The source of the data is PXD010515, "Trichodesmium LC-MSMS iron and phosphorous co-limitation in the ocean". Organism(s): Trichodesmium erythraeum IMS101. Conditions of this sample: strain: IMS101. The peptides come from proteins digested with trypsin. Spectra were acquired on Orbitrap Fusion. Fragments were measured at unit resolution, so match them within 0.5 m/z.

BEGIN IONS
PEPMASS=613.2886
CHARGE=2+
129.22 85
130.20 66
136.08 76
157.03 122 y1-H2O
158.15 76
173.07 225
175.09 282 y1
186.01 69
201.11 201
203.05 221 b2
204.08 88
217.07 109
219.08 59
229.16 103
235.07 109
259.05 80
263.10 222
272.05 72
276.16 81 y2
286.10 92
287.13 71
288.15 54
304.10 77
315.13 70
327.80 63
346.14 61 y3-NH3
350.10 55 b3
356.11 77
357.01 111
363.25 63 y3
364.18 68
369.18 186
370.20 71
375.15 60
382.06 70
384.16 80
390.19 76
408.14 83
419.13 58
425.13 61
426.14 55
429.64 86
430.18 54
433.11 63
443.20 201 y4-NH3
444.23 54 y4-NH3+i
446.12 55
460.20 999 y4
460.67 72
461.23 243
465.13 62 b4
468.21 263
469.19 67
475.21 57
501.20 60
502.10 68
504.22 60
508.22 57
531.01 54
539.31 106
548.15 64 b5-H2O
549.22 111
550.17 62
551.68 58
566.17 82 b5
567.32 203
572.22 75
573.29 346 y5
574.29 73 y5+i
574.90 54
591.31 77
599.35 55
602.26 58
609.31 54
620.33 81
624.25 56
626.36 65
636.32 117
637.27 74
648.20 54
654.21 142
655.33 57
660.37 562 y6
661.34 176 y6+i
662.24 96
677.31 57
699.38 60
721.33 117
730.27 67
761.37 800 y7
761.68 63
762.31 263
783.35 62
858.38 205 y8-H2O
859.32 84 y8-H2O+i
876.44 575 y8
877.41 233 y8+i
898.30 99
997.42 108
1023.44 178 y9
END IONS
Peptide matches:
1) SDFDTSLPSTR 99%
Mods: none
Monoisotopic mass: 1224.5622 Da
Share of listed intensity explained: 45%
Bonds covered: 9 of 10
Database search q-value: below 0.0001
Protein match: Hfq-related domain-containing protein (Tery_1172, Q116P2)
Protein positions: 2-12
Protein's organism: Trichodesmium erythraeum
Residues whose order the peaks leave open: S1-D2